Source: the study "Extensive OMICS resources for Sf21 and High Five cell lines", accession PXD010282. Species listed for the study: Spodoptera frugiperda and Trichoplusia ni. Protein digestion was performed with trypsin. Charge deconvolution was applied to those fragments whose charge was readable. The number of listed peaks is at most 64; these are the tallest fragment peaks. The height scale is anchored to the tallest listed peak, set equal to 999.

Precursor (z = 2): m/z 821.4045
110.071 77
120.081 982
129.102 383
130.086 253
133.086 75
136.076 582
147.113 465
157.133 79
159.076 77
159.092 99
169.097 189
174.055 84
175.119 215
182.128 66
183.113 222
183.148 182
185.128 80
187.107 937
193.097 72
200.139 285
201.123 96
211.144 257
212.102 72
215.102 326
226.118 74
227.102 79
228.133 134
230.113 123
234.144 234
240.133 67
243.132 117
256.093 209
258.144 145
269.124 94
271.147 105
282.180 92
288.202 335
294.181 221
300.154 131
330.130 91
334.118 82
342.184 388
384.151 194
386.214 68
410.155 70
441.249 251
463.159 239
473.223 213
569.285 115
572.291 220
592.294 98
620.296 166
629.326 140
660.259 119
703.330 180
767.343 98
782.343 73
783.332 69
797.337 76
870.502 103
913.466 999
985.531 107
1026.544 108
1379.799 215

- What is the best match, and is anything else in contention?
  DVDGTQIPIMMFFK, probability 0.99

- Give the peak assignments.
  120.081: F immonium; 129.102: y1-H2O; 130.086: y1-NH3; 147.113: y1; 159.076: GT internal; 183.148: IP-CO internal; 187.107: a2; 211.144: IP internal; 212.102: TQ-H2O internal; 215.102: b2; 230.113: TQ internal; 294.181: y2; 330.130: b3; 342.184: PIM internal; 410.155: MMF internal; 441.249: y3; 473.223: PIMM internal; 572.291: y4; 620.296: PIMMF internal; 703.330: y5; 913.466: y7; 1026.544: y8

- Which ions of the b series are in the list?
  b2 and b3.